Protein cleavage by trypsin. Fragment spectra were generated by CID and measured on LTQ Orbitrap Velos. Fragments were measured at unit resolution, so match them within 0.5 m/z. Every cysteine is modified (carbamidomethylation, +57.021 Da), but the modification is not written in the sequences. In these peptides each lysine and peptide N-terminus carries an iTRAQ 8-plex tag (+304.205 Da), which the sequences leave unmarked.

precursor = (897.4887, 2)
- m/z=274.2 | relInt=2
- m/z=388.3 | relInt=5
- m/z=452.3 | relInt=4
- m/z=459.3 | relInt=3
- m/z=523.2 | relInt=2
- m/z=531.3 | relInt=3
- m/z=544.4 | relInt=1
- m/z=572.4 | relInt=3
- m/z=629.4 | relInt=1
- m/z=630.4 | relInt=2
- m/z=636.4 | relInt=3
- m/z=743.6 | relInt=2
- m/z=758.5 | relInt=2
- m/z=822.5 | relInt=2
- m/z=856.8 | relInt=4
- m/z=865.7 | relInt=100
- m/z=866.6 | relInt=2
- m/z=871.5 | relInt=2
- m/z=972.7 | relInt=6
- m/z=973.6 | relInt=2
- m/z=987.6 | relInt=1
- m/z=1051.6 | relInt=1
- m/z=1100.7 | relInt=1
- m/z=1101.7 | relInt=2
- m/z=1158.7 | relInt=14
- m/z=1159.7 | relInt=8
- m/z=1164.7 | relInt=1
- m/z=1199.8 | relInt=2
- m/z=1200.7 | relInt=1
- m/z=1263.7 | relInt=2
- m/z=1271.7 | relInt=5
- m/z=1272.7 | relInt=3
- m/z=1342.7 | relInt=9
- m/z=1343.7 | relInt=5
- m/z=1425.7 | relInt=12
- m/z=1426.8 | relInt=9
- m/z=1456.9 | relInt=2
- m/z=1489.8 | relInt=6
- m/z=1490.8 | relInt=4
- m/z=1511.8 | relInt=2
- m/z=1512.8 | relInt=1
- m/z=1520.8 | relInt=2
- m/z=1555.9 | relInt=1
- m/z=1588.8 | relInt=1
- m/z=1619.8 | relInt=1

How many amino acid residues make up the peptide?
Its length is 13 residues.

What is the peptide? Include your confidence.
M(+15.99)ALGETQLVQEVR
Reliability: 0.99

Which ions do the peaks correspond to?
y2 (274.2), b1 (452.3), b2 (523.2), y4 (531.3), y5 (630.4), b3 (636.4), b5 (822.5), y8 (972.7), y8 M+1 (973.6), b7 (1051.6), y9 (1101.7), y10 (1158.7), y10 M+1 (1159.7), b8 (1164.7), b9 (1263.7), y11 (1271.7), y11 M+1 (1272.7), y12 (1342.7), y12 M+1 (1343.7), b11 (1520.8)

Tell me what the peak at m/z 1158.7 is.
m/z 1158.7 is labelled y10, which refers to the last 10 residues (GETQLVQEVR), charge 1+.